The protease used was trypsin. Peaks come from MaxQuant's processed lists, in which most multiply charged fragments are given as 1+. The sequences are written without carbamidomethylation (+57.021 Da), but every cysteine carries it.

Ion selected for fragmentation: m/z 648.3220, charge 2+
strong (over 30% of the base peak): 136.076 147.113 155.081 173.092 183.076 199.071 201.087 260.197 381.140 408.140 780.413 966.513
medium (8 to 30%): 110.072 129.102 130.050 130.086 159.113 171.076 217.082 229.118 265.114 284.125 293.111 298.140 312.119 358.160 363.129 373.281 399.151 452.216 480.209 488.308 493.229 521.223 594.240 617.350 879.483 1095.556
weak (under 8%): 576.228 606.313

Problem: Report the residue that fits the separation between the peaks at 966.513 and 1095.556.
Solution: The separation is 129.043, consistent with glutamate (E) at residue mass 129.043.

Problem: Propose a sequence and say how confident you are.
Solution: EAESVYEDLLK
Confidence in the match: 99%

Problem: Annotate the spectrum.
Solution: y_6 at 780.413; b_2-H2O at 183.076; a_2 at 173.092; internal-YED at 408.140; internal-ES-H2O at 199.071; imm Y at 136.076; b_2 at 201.087; y_1 at 147.113; y_8 at 966.513; y_2 at 260.197; b_3-H2O at 312.119; y_5 at 617.350; y_4 at 488.308; internal-YE at 293.111; y_3 at 373.281; internal-YEDL at 521.223; b_4-H2O at 399.151; y_1-H2O at 129.102; y_7 at 879.483; internal-ES at 217.082; y_1-NH3 at 130.086; internal-EDL at 358.160; y_9 at 1095.556; internal-DL at 229.118

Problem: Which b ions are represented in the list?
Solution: b2.

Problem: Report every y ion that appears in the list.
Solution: y1, y2, y3, y4, y5, y6, y7, y8 and y9.

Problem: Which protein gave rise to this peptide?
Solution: N-alpha-acetyltransferase 15, NatA auxiliary subunit (LOC118271157, A0A9R0DSH6, Spodoptera frugiperda), residues 241 to 251 (not unique: other genes encoding it, 2).

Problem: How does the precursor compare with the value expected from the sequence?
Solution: A theoretical m/z of 648.3219 puts the error at +0.1 ppm.